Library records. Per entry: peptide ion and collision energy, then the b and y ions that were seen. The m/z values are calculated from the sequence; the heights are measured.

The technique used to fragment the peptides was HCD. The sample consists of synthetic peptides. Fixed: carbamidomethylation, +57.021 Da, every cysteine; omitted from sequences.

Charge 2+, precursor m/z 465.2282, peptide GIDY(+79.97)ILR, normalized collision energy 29
171.11 <0.100> = b2
175.12 <0.080> = y1
286.14 <0.030> = b3
288.20 <0.060> = y2
380.18 <0.030> = y5++
401.29 <0.050> = y3
436.72 <0.030> = y6++
529.17 <0.020> = b4
644.32 <0.150> = y4
759.34 <1.000> = y5

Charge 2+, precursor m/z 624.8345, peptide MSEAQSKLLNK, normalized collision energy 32
147.11 <1.000> = y1
219.08 <0.370> = b2
261.16 <0.630> = y2
348.12 <0.310> = b3
374.24 <0.270> = y3
419.16 <0.180> = b4
451.28 <0.250> = y8++
487.32 <0.210> = y4
515.80 <0.320> = y9++
559.31 <0.570> = y10++
615.42 <0.210> = y5
702.45 <0.460> = y6
830.51 <0.270> = y7
875.43 <0.230> = b8
901.55 <0.520> = y8
988.51 <0.170> = b9
1030.59 <0.160> = y9
1117.62 <0.350> = y10

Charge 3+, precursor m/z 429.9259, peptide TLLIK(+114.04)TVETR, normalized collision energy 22
175.12 <0.010> = y1
215.14 <0.350> = b2
252.64 <0.020> = y4++
276.17 <0.090> = y2
303.17 <0.010> = y5++
328.22 <0.120> = b3
342.23 <0.020> = b5++
405.21 <0.300> = y3
424.24 <0.250> = y6++
441.31 <0.040> = b4
442.28 <0.010> = b7++
480.78 <0.300> = y7++
504.28 <0.140> = y4
537.32 <1.000> = y8++
593.86 <0.060> = y9++
605.33 <0.250> = y5
683.45 <0.020> = b5
784.49 <0.020> = b6
847.46 <0.130> = y6

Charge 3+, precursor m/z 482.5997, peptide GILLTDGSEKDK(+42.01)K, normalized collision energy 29
147.11 <0.080> = y1
171.11 <0.310> = b2
284.20 <0.160> = b3
317.22 <0.340> = y2
417.22 <0.190> = y7++
432.25 <0.050> = y3
474.74 <0.130> = y8++
525.26 <1.000> = y9++
560.34 <0.060> = y4
581.80 <0.860> = y10++
638.34 <0.880> = y11++
689.38 <0.040> = y5
776.41 <0.050> = y6
833.44 <0.170> = y7
948.46 <0.170> = y8
1049.51 <0.230> = y9
1129.57 <0.010> = b11

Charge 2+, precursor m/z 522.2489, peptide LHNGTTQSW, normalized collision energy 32
205.10 <1.000> = y1
251.15 <0.350> = b2
292.13 <0.800> = y2
365.19 <0.120> = b3
420.20 <0.040> = b8++
422.21 <0.070> = b4
523.26 <0.150> = b5
624.31 <0.160> = b6
752.37 <0.260> = b7
839.40 <0.250> = b8

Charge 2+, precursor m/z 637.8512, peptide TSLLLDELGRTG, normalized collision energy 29
177.09 <0.050> = y2
189.09 <0.190> = b2
302.17 <0.550> = b3
333.19 <0.060> = y3
390.21 <0.340> = y4
415.26 <0.310> = b4
430.73 <0.020> = y8++
487.27 <0.020> = y9++
503.29 <0.220> = y5
528.34 <0.060> = b5
543.81 <0.040> = y10++
549.81 <0.030> = b10++
632.34 <0.270> = y6
643.37 <0.020> = b6
747.36 <0.910> = y7
772.41 <0.030> = b7
860.45 <1.000> = y8
973.53 <0.450> = y9
1086.62 <0.130> = y10
1098.62 <0.040> = b10
1173.65 <0.020> = y11

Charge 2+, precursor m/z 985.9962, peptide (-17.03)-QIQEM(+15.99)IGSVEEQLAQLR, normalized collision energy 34
175.12 <0.220> = y1
225.12 <0.090> = b2
288.20 <0.210> = y2
353.18 <0.640> = b3
416.26 <0.200> = y3
482.22 <0.610> = b4
487.30 <0.270> = y4
600.38 <0.130> = y5
629.26 <0.460> = b5
728.44 <0.160> = y6
742.34 <0.040> = b6
799.37 <0.030> = b7
857.48 <0.250> = y7
986.53 <0.830> = y8
1085.59 <0.150> = y9
1172.63 <0.250> = y10
1229.65 <1.000> = y11
1342.73 <0.240> = y12